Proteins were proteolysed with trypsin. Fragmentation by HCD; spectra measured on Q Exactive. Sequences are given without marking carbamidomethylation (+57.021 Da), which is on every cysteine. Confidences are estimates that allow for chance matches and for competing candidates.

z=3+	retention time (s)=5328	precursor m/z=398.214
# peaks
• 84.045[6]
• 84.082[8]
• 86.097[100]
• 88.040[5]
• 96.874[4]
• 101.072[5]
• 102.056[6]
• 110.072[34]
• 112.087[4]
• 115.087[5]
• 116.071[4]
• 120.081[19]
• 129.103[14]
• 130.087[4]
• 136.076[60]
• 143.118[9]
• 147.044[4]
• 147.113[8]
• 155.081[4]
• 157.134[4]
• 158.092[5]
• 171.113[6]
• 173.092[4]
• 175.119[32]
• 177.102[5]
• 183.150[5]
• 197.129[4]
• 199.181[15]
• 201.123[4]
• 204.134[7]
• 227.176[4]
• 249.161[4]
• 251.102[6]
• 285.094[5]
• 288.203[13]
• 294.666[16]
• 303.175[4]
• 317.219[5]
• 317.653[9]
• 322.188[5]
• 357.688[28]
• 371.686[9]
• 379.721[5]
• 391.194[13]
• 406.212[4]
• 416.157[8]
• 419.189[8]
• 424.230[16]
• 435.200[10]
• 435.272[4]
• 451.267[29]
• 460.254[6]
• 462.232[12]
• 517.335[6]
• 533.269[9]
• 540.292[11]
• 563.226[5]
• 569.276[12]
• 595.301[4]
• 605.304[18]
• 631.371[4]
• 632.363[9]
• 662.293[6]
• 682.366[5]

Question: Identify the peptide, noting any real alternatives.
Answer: YRDLGHYLR
Probability correct: 95%

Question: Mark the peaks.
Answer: 175.119 -> y1 | 288.203 -> y2 | 451.267 -> y3 | 294.666 -> y4 2+ | 379.721 -> y6 2+ | 435.200 -> b3 | 605.304 -> b5 | 371.686 -> b6 2+ | 158.092 -> y1-NH3 | 143.118 -> internal-LG-CO | 171.113 -> internal-LG | 86.097 -> imm L/I | 88.040 -> imm D | 110.072 -> imm H | 112.087 -> imm R-NH3 | 136.076 -> imm Y

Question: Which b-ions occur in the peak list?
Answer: b3, b5 and b6.

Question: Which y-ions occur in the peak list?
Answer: y1, y2, y3, y4 and y6.